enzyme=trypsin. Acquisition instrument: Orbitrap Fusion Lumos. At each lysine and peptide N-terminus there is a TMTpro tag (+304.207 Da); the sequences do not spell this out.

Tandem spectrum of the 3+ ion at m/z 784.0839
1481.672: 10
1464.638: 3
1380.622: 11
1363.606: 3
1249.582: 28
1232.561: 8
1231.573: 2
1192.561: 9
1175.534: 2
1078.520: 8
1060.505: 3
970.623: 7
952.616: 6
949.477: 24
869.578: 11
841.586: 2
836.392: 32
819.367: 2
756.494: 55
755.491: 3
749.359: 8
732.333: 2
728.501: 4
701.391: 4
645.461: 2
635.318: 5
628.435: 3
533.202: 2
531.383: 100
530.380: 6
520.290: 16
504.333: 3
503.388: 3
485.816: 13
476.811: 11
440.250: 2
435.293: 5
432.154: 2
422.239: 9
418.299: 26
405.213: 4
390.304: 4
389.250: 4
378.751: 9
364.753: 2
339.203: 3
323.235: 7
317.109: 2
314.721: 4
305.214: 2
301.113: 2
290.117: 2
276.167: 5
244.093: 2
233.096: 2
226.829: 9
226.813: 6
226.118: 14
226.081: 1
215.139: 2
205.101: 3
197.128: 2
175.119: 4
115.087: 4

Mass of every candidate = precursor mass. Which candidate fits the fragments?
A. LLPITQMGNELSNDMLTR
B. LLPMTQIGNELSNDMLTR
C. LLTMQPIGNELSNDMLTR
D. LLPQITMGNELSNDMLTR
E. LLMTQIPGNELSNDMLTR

D.

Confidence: 0.99
Fragment assignments: y1 (175.119), internal IT-H2O (197.128), internal TM-CO (205.101), internal IT (215.139), internal NE-H2O (226.081), internal PQ (226.118), internal TM (233.096), internal NE (244.093), y2 (276.167), internal TMG (290.117), internal GNE (301.113), whole tag (305.214), internal SND (317.109), internal LPQ (339.203), y3 (389.250), a1 (390.304), b1 (418.299), internal MGNE (432.154), internal PQIT (440.250), a2 (503.388), y4 (520.290), b2 (531.383), b3 (628.435), y5 (635.318), a4 (728.501), y6-NH3 (732.333), y6 (749.359), b4 (756.494), y7-NH3 (819.367), y7 (836.392), a5 (841.586), b5 (869.578), y8 (949.477), b6-H2O (952.616), b6 (970.623), y9-H2O (1060.505), y9 (1078.520), y10-NH3 (1175.534), y10 (1192.561), y11-H2O (1231.573), y11-NH3 (1232.561), y11 (1249.582), y12-NH3 (1363.606), y12 (1380.622), y13-NH3 (1464.638), y13 (1481.672)